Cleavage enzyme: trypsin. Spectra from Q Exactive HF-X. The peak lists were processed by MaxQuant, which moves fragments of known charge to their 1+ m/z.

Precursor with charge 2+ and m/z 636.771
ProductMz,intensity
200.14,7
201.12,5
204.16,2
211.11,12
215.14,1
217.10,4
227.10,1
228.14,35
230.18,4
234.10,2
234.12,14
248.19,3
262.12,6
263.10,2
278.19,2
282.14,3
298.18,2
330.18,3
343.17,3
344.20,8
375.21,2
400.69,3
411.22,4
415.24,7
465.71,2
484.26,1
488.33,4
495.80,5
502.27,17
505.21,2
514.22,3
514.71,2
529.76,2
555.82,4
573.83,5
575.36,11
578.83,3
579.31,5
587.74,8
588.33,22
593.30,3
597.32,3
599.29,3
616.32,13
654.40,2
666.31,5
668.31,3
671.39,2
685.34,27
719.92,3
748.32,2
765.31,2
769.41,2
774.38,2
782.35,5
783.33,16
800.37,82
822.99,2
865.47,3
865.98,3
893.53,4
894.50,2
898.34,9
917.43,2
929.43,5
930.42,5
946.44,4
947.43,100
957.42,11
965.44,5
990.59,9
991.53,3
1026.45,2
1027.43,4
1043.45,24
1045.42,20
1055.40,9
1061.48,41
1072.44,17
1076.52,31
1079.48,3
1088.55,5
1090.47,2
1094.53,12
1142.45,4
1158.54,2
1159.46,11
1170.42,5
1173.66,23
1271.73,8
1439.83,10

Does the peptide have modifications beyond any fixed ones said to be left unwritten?
Yes, the peptide carries phosphorylation on S5 and a heavy SILAC label on R10.

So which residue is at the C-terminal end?
Arginine, R.

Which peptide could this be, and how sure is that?
INFDS[Phospho]NSAYR[Label:13C(6)]
ID confidence: 0.99
Could also be: -

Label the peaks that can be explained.
  344.20 y2 +YR[Label:13C(6)]
  415.24 y3 +A
  502.27 y4 +S
  616.32 y5 +N
  898.34 y7 +DS[Phospho]
  1045.42 y8 +F
  1159.46 y9 +N
  228.14 b2 +IN
  375.21 b3 +F
  484.26 y4-H2O
  599.29 y5-NH3
  685.34 y6-H3PO4
  765.31 y6-H2O
  343.17 y6-H3PO4 2+
  800.37 y7-H3PO4
  400.69 y7-H3PO4 2+
  947.43 y8-H3PO4
  1061.48 y9-H3PO4
  211.11 b2-NH3
  200.14 a2
  234.12 int NF-CO
  262.12 int NF
  263.10 int FD

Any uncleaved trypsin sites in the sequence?
There are none.

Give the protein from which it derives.
Succinate--CoA ligase [ADP-forming] subunit beta, mitochondrial (SUCLA2, Q9P2R7), residues 275 to 284.